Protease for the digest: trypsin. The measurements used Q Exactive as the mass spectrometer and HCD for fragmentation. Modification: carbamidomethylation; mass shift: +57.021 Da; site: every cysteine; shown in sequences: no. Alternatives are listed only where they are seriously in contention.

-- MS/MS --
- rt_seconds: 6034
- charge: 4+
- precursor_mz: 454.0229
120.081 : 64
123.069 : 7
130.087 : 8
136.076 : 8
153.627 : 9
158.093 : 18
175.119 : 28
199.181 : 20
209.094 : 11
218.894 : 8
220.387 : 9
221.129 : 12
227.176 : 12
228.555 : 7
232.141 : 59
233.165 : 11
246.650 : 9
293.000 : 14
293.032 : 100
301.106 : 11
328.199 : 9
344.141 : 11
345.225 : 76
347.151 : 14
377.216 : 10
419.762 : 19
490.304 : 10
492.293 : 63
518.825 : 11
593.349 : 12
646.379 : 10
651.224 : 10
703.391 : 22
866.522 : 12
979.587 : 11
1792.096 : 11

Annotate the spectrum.
345.225,y3
120.081,Imm-F
492.293,y4
232.141,y2
175.119,y1
703.391,y7-H2O
199.181,internal IL-CO
158.093,y1-NH3
593.349,y5
227.176,internal IL
866.522,b7
979.587,b8
490.304,b8(2+)
377.216,b6(2+)
328.199,y3-NH3
246.650,y4(2+)

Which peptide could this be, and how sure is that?
ERKPEILLIGATFIGR
Estimated probability: 99%

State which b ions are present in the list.
b6, b7 and b8.